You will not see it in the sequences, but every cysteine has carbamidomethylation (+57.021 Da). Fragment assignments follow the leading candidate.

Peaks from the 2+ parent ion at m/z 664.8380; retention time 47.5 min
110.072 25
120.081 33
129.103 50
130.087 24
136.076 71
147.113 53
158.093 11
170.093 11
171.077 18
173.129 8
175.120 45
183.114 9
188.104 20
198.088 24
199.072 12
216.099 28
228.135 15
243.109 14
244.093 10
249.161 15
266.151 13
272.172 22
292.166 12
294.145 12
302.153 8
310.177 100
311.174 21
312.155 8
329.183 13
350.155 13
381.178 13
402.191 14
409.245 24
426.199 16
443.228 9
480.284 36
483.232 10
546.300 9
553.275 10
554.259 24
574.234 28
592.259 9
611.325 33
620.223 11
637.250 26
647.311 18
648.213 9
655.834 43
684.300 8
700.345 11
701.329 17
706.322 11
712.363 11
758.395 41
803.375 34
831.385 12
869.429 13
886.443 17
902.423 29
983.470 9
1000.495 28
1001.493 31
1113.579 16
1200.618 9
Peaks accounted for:
ion	m/z
y1	147.113
y2	310.177
y3	409.245
y4	480.284
y5	611.325
y6	758.395
y8	1000.495
y9	1113.579
y10	1200.618
b2	216.099
b3	329.183
b4	443.228
y1-18	129.103
y1-17	130.087
y2-18	292.166
y7-17	869.429
y8-17	983.470
b2-18	198.088
b2-17	199.072
b3-18	311.174
b3-17	312.155
b4-17	426.199
b5-18	553.275
b5-17	554.259
b6-18	700.345
b6-17	701.329
b7-18	831.385
b8-18	902.423
b9-18	1001.493
a2	188.104
precursor-18(2+)	655.834
internal-LN	228.135
internal-NQ	243.109
internal-MAV	302.153
internal-FMA	350.155
immonium F	120.081
immonium Y	136.076
Putative peptide: QSLNQFMAVYK
Probability: 99%
Formula: C60H93N15O17S
Calculated monoisotopic mass: 1327.6595 Da
Explained intensity: 68%
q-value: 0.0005
Observed mass: 1327.661 Da
Residues whose order the peaks leave open: none

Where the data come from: Sample source (organism): Homo sapiens. Peptides were generated by digestion with trypsin. Acquisition: HCD on Q Exactive.